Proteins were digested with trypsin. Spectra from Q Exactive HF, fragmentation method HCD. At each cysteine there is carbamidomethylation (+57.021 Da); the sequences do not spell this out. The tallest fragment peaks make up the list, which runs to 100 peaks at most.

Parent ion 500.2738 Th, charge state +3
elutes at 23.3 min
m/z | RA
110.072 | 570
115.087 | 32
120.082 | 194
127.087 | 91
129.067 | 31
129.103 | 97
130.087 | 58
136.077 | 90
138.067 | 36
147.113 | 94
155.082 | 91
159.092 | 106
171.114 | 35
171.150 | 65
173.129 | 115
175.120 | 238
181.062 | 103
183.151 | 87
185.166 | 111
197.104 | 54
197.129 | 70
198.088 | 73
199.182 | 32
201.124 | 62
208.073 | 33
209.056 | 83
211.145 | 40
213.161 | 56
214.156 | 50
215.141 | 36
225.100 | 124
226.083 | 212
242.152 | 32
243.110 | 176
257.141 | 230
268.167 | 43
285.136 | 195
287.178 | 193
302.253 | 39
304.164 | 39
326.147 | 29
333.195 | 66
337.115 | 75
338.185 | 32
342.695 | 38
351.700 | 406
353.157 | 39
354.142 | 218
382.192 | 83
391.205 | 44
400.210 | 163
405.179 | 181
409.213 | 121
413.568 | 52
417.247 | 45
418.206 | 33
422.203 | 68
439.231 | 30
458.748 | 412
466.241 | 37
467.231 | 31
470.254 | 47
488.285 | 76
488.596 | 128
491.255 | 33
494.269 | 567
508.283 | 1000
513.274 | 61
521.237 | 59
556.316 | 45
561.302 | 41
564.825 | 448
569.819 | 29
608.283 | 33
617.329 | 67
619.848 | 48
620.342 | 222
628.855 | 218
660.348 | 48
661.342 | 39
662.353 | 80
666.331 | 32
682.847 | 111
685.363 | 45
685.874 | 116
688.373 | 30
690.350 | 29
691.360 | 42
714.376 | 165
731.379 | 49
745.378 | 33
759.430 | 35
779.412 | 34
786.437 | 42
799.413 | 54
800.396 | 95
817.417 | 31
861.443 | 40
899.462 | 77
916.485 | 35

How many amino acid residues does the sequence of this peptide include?
Its length is 12 residues.

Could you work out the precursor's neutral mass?
1497.800 Da; that is (m/z − 1.00728) times 3.

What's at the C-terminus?
R (arginine).

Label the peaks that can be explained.
175.120 y1 +R, 304.164 y2 +E, 287.178 y4++ +LR, 351.700 y5++ +E, 817.417 y6 +D, 409.213 y6++, 916.485 y7 +V, 458.748 y7++, 508.283 y8++ +V, 564.825 y9++ +I, 628.855 y10++ +Q, 685.874 y11++ +N, 243.110 b2 +QN, 685.363 y5-NH3, 342.695 y5-H2O++, 799.413 y6-H2O, 800.396 y6-NH3, 400.210 y6-H2O++, 899.462 y7-NH3, 619.848 y10-H2O++, 620.342 y10-NH3++, 225.100 b2-H2O, 226.083 b2-NH3, 353.157 b3-H2O, 354.142 b3-NH3, 466.241 b4-H2O, 467.231 b4-NH3, 779.412 b7-H2O, 494.269 parent-H2O+++, 185.166 int. IV-CO, 213.161 int. IV, 214.156 int. QI-CO, 242.152 int. QI

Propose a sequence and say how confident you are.
1) QNQIVVDELRER: confident
Looks chimeric with: HFPFHWK [z=2] - 147.113 y1, 285.136 b2, 333.195 y2, 382.192 b3, 470.254 y3, 714.376 y5, 861.443 y6